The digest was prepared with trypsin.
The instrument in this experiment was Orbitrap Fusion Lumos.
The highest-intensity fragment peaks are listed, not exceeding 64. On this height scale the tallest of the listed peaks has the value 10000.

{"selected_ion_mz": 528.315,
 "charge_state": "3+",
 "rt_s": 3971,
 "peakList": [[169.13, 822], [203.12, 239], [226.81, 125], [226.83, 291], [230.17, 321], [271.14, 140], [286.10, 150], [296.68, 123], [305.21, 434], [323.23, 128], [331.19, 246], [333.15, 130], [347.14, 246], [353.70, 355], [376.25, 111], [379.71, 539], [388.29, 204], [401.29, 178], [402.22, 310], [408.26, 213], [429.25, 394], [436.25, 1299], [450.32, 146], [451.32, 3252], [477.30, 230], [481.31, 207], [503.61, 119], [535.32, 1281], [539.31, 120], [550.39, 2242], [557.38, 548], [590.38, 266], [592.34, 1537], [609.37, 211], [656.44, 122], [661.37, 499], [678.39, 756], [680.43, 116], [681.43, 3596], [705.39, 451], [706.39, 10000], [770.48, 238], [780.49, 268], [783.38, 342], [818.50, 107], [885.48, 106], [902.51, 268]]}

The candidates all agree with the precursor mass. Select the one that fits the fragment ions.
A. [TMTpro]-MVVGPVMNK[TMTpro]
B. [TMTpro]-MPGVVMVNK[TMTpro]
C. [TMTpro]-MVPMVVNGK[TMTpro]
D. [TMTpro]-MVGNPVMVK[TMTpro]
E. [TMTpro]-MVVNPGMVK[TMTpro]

Answer: D
Series b and y, matched ions: 3 for A, 2 for B, 3 for C, 9 for D and 6 for E.

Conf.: 0.99
Ions assigned:
271.14  VGN internal
305.21  whole tag
408.26  a1
436.25  b1
451.32  y1
535.32  b2
550.39  y2
592.34  b3
678.39  a4
681.43  y3
706.39  b4
780.49  y4
885.48  b6-NH3
902.51  b6